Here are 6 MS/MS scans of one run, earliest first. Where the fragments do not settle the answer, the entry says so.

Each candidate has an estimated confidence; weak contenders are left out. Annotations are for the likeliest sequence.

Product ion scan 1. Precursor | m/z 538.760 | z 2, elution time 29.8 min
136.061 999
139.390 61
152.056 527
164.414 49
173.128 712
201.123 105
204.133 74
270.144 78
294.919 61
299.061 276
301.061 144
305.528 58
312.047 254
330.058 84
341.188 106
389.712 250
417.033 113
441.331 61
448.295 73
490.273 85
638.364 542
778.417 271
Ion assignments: 204.133 y2 +GK, 341.188 y3 +H, 638.364 y6 +PSL, 201.123 b2 +TV, 778.417 y8-H3PO4, 389.712 y8-H3PO4++, 270.144 b3-H3PO4, 173.128 a2
Ranked matches:
* TVS[Phospho]APSLHGK [99%]

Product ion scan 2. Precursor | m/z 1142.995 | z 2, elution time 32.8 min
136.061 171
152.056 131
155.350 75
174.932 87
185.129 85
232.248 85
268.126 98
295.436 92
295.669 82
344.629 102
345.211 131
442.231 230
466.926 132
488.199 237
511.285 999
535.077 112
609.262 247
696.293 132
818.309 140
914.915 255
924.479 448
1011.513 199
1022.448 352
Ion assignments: 345.211 y3 +PTK, 609.262 y5 +PS[Phospho], 696.293 y6 +S, 1022.448 y10, 185.129 b2 +LA, 511.285 y5-H3PO4, 924.479 y10-H3PO4, 1011.513 y11-H3PO4, 914.915 y20-H3PO4++, 488.199 internal PSTSD
Ranked matches:
* LASSPSTSDGGTDSPGTASPS[Phospho]PTK [90%]

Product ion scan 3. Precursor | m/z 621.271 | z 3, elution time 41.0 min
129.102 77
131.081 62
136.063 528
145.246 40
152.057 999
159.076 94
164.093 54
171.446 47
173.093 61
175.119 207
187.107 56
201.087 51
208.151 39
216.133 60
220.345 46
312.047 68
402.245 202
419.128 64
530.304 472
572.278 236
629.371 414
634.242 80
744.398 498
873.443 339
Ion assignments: 175.119 y1 +R, 402.245 y3 +NL, 530.304 y4 +Q, 629.371 y5 +V, 744.398 y6 +D, 873.443 y7 +E, 216.133 b2 +SK, 131.081 internal SA-CO, 159.076 internal SA, 173.093 internal AE-CO, 187.107 internal VS, 201.087 internal AE
Ranked matches:
* SKS[Phospho]M[Oxidation]SDVSAEDVQNLR [35%]
* SKSM[Oxidation]S[Phospho]DVSAEDVQNLR [35%]
* SKSM[Oxidation]SDVS[Phospho]AEDVQNLR [20%]
* S[Phospho]KSM[Oxidation]SDVSAEDVQNLR [5%]
Localization is not certain.

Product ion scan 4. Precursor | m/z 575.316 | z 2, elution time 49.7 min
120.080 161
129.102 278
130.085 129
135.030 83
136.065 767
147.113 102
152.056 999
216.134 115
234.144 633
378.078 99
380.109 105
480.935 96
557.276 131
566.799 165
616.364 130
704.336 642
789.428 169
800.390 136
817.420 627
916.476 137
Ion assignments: 147.113 y1 +K, 234.144 y2 +S, 704.336 b5, 817.420 b6 +I, 916.476 b7 +V, 129.102 y1-H2O, 130.085 y1-NH3, 216.134 y2-H2O, 800.390 b6-NH3, 789.428 a6, 566.799 prec-NH3++, 120.080 Imm-F
Ranked matches:
* [Carbamyl]-REDLFIVSK [75%]
* none of these [25%]

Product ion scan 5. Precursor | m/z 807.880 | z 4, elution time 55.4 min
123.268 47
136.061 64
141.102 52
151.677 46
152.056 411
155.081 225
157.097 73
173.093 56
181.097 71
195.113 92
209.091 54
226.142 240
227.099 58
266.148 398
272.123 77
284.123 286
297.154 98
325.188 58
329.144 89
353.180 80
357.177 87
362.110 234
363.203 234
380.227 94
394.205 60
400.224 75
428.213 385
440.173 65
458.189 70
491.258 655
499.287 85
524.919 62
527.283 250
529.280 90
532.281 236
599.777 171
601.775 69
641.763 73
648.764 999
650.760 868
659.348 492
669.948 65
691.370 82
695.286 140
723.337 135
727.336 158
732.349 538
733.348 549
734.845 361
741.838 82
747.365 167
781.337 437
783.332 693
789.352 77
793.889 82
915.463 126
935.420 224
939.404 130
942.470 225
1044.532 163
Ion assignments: 723.337 y6, 935.420 y8 +PD, 648.764 y11++ +PPS[Phospho], 781.337 y14++ +PPA, 272.123 b3 +EAA, 428.213 b5 +VG, 527.283 b6 +V, 599.777 y11-H3PO4++, 732.349 y14-H3PO4++, 353.180 b4-H2O, 173.093 a2, 499.287 a6, 266.148 internal PPA, 284.123 internal PGE, 297.154 internal PAQ, 362.110 internal PPS[Phospho], 363.203 internal PPPA, 394.205 internal PPAQ, 491.258 internal PPPAQ
Ranked matches:
* EAAVGVPPPAQPAPGEPTPPAPPS[Phospho]PDWTSSSR selected as M+1 [55%]
* none of these [45%]

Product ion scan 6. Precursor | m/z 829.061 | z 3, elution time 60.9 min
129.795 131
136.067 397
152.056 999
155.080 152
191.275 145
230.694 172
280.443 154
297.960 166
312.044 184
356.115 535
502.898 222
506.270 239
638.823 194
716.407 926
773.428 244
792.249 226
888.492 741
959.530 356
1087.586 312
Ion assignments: 506.270 y4, 716.407 y6 +PI, 888.492 y8 +AT, 959.530 y9 +A, 1087.586 y11 +GA
Ranked matches:
* VYSPS[Phospho]PSSESPSLGAAATPIIMSR [15%]
* VYSPSPSSES[Phospho]PSLGAAATPIIMSR [15%]
* VYS[Phospho]PSPSSESPSLGAAATPIIMSR [10%]
* VY[Phospho]SPSPSSESPSLGAAATPIIMSR [5%]
* none of these [55%]
Localization is not certain.

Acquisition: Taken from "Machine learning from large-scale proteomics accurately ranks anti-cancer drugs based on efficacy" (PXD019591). The sample was taken from Homo sapiens. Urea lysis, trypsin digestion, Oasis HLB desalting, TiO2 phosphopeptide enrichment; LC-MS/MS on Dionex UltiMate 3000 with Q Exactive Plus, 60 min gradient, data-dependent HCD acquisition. Sample conditions: material: cancer cell line. The digesting enzyme was trypsin. Data were collected on Q Exactive Plus.